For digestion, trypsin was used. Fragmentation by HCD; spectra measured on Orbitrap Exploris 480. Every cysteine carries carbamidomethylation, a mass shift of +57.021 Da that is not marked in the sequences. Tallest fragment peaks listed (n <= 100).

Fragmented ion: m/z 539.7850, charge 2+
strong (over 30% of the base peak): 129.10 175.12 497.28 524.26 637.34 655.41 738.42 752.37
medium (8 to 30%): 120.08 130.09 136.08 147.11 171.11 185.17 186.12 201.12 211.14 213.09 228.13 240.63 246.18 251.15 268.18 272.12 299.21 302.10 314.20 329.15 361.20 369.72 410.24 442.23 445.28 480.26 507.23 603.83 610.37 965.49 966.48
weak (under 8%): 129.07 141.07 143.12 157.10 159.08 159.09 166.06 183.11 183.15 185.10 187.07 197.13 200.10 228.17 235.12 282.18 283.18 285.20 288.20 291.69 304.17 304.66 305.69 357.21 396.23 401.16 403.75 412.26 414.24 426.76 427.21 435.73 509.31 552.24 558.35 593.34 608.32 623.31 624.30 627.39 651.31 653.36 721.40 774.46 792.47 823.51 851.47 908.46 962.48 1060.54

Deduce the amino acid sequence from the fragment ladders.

In neutral form, the 2+ precursor at m/z 539.7850 has a mass of 1077.555 Da.

Reading from the C-terminal end, the y series starts at water plus a proton (19.018):
y1 175.12: +156.10 = R
y3 427.21: +252.09 = a gap (could be D + H, in either order)
y4 524.26: +97.05 = P
y5 637.34: +113.08 = L/I
y6 752.37: +115.03 = D
y ion 908.46: +156.09 = a gap (could be R, or G + V, in either order)
y ion 965.49: +57.03 = G
What is left from the last y ion to MH+: 113.07 = L/I

b series, read from the N-terminus, beginning at a proton (1.007):
b2 171.11: +170.10 = a gap (could be A + V, or G + L/I, in either order)
b3 228.13: +57.02 = G
b5 442.23: +214.10 = a gap (could be D + V, in either order)

Given the precursor mass, the b ion at 228.13 and the y ion at 752.37 break bonds that are 99.07 apart: V

Sequence with mass gaps: LGGVDLP{252.09}R. I and L are not distinguished.

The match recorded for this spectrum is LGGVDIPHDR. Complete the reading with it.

Gap 252.09 -> HD (252.086)
The peptide's calculated mass is 1077.557 Da.

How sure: 99%
Peak labels: 524.26 = y4, 637.34 = y5, 175.12 = y1, 752.37 = y6, 228.13 = b3, 171.11 = b2, 965.49 = y9, 329.15 = GGVD internal, 442.23 = b5, 507.23 = y4-NH3, 272.12 = GVD internal, 143.12 = a2, 908.46 = y8, 414.24 = a5, 427.21 = y3